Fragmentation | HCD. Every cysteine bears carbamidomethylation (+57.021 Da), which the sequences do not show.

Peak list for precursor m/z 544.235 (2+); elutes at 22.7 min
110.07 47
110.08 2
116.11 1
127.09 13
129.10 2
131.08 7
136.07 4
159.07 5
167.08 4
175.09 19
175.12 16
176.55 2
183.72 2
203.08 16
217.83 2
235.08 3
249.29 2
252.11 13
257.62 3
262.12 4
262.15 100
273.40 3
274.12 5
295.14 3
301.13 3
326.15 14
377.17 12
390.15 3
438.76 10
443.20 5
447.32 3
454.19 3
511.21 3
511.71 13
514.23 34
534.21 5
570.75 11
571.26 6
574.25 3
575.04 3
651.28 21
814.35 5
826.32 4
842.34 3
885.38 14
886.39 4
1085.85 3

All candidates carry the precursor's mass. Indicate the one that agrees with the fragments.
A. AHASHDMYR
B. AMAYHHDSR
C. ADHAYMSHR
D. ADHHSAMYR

Candidate B. Matched b and y ions stand at 1 for A, 13 for B, 1 for C and 1 for D.

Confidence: confident, 99%
Identified fragments:
y1	175.12
y2	262.15
y3	377.17
y4	514.23
y4²⁺	257.62
y5	651.28
y5²⁺	326.15
y6	814.35
y7	885.38
y7²⁺	443.20
b2	203.08
b3	274.12
b5	574.25
b7	826.32
a2	175.09
YH internal	301.13
HHD internal	390.15
Imm-H	110.07
Imm-Y	136.07